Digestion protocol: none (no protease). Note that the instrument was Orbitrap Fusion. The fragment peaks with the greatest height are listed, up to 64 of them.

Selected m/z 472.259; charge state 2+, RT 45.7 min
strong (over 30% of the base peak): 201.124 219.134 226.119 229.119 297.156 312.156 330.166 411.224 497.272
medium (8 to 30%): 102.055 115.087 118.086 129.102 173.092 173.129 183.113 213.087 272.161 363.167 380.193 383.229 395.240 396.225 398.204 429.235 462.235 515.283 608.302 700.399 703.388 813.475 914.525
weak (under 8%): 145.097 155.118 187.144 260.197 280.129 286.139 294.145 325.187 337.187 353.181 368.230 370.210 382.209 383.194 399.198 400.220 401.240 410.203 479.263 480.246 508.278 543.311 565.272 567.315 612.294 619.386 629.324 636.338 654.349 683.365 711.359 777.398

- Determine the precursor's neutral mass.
  Result 942.503 Da; calc: (m/z − 1.00728) × 2.

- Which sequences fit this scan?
  * VETVPQATV | 99%

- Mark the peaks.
  int(PQ) (226.12) | a2 (201.12) | b3-H2O (312.16) | int(PQA) (297.16) | y5-H2O (497.27) | b2 (229.12) | y2 (219.13) | b3 (330.17) | b4-H2O (411.22) | b4 (429.24) | y3-H2O (272.16) | int(PQAT) (398.20) | y1 (118.09) | y5 (515.28) | int(AT) (173.09) | int(VPQA) (396.23) | imm E (102.06) | y4-H2O (400.22) | int(AT-CO) (145.10) | a4 (401.24) | b5-H2O (508.28) | b6 (654.35) | int(VPQ) (325.19) | b6-H2O (636.34)

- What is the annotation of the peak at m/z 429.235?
  m/z 429.235 corresponds to b4, i.e. the first 4 residues (VETV), charge 1+.